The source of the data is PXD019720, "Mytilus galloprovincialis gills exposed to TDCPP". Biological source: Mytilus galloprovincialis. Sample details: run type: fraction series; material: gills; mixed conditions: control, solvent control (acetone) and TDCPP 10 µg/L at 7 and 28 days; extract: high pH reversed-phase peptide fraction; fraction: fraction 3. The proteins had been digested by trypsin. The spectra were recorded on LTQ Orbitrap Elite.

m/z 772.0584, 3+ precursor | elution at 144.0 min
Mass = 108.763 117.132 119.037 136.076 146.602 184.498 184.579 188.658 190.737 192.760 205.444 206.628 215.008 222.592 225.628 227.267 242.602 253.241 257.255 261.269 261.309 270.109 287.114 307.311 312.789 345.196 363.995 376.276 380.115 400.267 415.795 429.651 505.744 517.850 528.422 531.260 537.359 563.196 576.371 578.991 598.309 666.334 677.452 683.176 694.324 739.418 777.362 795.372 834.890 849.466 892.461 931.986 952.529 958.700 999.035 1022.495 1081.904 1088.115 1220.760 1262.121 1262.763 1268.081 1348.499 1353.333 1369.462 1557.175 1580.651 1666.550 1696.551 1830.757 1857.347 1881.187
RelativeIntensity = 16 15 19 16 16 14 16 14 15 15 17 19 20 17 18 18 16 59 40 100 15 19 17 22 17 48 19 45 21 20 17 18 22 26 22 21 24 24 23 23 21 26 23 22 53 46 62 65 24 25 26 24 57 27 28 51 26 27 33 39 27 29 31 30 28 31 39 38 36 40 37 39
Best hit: (+229.16)-N(+0.98)GEYTINPDGAGGVESFK(+229.16) 99%
Mods: a TMT 6/10/11-plex tag on the N-terminus, deamidation on N1 and a TMT 6/10/11-plex tag on K18; Molecular formula: C96[13C]8H158N22[15N]2O35; Calculated monoisotopic mass: 2313.1531 Da; Intensity explained: 26%; Bonds covered: 9 of 17; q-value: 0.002
Matched peaks: 136.08 (Y immonium) | 270.11 (int PDG) | 345.20 (b1) | 376.28 (y1) | 531.26 (b3) | 598.31 (y10²⁺) | 694.32 (b4) | 739.42 (y4) | 777.36 (b5-H2O) | 795.37 (b5) | 892.46 (y15²⁺) | 952.53 (y7) | 1022.50 (b7)